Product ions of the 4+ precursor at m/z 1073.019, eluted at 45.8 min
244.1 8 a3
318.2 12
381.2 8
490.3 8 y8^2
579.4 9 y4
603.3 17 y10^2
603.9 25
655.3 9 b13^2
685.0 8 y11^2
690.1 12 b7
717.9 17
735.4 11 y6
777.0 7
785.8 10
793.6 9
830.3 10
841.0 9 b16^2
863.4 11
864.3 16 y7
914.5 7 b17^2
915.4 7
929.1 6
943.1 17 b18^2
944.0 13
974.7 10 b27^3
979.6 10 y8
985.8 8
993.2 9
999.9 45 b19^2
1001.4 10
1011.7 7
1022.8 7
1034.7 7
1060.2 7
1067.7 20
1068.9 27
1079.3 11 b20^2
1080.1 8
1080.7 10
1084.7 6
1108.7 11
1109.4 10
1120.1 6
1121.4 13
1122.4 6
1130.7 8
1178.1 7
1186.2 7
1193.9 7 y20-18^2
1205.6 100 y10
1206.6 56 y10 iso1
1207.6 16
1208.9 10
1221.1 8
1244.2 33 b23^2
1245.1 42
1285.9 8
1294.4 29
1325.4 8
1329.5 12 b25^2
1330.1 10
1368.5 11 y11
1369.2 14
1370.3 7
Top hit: N[Deamidated]GVPLAHGSKYAIQQDFGIC[Carbamidomethyl]TLDVAYTYPEDEGVYQLR
ID confidence: more likely than not, 75%
Competing matches: none found
Observed mass: 4288.047 Da

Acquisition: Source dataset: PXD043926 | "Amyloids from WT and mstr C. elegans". Sample species: Caenorhabditis elegans. Experimental condition: strain: N2; genotype: wild type; material: whole worms; time: young adult; extract: amyloid enrichment (water-recovered, NaCl-precipitated insoluble fraction). Cleaved with trypsin. Fragmentation: HCD; instrument: Orbitrap Fusion Lumos. Fragments were measured at unit resolution, so match them within 0.5 m/z.